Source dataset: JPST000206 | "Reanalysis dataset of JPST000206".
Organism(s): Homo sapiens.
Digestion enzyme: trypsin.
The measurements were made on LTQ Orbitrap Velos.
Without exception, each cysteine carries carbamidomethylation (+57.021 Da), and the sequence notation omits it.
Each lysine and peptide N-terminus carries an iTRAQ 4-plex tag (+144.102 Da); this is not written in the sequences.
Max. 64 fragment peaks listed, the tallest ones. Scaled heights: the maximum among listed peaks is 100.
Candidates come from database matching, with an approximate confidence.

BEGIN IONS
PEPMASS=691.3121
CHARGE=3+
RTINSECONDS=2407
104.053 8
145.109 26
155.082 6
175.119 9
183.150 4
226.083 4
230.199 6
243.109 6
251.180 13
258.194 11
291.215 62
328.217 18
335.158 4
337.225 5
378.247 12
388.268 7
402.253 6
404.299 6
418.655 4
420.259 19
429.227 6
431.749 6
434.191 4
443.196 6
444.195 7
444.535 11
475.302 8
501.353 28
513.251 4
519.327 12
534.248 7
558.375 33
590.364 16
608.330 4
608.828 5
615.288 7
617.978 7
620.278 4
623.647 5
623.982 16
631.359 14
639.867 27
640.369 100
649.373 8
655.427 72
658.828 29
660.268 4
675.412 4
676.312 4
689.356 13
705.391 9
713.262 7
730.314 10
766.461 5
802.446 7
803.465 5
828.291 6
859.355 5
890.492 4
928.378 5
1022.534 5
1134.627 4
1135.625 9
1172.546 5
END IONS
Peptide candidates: {"SQS[Phospho]GEDESMNQPGPIK": "moderate", "S[Phospho]QSGEDESMNQPGPIK": "very weak"}
The fragments leave the site open.
Source protein: Peroxisomal ATPase PEX1 (PEX1, O43933)
Residues: 1209-1224
Organism: Homo sapiens
Observed mass: 2070.914 Da
Fragment annotation, taking the likeliest candidate: imm M = 104.053, intact tag = 145.109, y3 2+ = 251.180, y1 = 291.215, y5 2+ = 328.217, y2 = 404.299, y3 = 501.353, y4 = 558.375, b5-H3PO4 = 615.288, y5 = 655.427, b5 = 713.262, b6-H3PO4 = 730.314, y6-NH3 = 766.461, b6 = 828.291, b7-H3PO4 = 859.355